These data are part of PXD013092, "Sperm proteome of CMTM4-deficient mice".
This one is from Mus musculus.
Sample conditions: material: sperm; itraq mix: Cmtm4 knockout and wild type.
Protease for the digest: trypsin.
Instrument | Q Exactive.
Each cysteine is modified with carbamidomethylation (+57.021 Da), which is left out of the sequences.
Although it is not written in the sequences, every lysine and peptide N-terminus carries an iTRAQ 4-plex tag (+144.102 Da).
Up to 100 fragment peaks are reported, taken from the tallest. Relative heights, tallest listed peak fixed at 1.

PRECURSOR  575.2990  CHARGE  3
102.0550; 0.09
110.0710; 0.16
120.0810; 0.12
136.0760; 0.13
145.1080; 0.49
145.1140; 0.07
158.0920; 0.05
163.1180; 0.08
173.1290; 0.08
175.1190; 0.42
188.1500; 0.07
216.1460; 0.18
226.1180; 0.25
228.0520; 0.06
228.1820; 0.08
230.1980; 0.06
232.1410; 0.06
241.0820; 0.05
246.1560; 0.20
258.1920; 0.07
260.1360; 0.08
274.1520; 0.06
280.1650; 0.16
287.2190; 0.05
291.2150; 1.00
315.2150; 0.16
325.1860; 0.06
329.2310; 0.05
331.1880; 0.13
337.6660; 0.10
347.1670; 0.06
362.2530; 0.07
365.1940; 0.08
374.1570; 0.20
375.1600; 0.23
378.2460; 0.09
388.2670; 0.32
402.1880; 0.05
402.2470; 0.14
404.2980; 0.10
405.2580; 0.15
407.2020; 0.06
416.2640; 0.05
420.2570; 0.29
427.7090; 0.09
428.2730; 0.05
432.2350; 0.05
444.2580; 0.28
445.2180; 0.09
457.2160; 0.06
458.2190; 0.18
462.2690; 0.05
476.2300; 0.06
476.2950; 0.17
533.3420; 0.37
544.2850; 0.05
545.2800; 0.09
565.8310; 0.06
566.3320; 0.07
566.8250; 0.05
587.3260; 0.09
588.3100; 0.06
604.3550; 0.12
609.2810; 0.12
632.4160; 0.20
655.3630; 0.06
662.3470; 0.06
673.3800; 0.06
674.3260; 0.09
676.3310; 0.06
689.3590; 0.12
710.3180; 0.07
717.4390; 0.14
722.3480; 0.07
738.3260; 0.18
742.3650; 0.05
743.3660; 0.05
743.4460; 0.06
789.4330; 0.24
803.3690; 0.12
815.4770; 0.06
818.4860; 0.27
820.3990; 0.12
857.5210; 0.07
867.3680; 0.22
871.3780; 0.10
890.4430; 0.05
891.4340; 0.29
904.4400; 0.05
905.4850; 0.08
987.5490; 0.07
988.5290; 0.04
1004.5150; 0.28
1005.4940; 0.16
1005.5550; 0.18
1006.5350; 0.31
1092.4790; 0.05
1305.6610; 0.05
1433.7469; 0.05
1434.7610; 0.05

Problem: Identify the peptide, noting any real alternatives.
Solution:
  YGPM(+15.99)EEPQVIEK [high]

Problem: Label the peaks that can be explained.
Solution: 102.0550 is immonium E | 136.0760 is immonium Y | 145.1080 is whole tag | 291.2150 is y1 | 325.1860 is internal PQV | 365.1940 is b2 | 402.2470 is y2-H2O | 420.2570 is y2 | 533.3420 is y3 | 545.2800 is b4-CH4SO | 609.2810 is b4 | 632.4160 is y4 | 674.3260 is b5-CH4SO | 738.3260 is b5 | 743.4460 is y5-NH3 | 803.3690 is b6-CH4SO | 857.5210 is y6 | 867.3680 is b6 | 1092.4790 is b8

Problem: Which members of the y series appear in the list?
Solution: y1, y2, y3, y4 and y6.